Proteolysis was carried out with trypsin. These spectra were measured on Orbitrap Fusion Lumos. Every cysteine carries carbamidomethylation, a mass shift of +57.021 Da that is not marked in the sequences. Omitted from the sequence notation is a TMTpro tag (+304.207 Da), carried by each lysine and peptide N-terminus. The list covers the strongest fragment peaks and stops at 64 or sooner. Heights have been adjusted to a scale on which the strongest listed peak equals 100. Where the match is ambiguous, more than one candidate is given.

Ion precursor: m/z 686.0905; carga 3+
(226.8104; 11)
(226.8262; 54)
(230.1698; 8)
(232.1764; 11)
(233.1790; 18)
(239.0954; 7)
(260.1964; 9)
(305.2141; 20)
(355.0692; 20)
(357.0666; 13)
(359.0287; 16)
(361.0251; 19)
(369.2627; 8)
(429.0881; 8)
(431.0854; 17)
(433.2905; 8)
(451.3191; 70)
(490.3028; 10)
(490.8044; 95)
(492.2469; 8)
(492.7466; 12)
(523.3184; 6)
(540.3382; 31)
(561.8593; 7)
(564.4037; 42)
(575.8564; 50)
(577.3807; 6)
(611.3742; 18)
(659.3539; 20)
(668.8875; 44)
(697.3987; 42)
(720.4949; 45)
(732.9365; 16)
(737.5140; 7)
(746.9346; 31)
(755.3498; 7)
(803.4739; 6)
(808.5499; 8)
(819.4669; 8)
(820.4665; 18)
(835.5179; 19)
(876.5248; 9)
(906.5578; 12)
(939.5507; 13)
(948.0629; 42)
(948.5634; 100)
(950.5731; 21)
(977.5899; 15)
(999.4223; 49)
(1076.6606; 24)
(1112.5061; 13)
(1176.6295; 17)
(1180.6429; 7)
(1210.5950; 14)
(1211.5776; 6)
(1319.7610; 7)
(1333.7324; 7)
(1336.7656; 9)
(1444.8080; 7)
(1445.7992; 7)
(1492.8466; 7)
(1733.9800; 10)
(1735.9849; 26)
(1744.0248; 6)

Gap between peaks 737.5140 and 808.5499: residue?
A difference of 71.0359 is observed; it matches alanine (A), residue mass 71.0371.

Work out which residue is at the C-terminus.
That is lysine (K).

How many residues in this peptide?
It has 12 residues.

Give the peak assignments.
y1 at 451.3191, y2 at 564.4037, y4 at 720.4949, y5 at 835.5179, y6 at 906.5578, y7 at 977.5899, y8 at 1076.6606, b1 at 737.5140, b1^2 at 369.2627, b2 at 808.5499, b3^2 at 433.2905, b4^2 at 490.8044, b5^2 at 540.3382, b6^2 at 575.8564, b7^2 at 611.3742, b8 at 1336.7656, b8^2 at 668.8875, b9^2 at 697.3987, b10 at 1492.8466, b10^2 at 746.9346, b11^2 at 803.4739, tag ion at 305.2141

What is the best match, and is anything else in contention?
* KAGN[+0.9840]VAADGVIK (secure, 99%)

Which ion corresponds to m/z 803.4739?
The ion b11^2 accounts for m/z 803.4739: the first 11 residues (KAGNVAADGVI), charge 2+.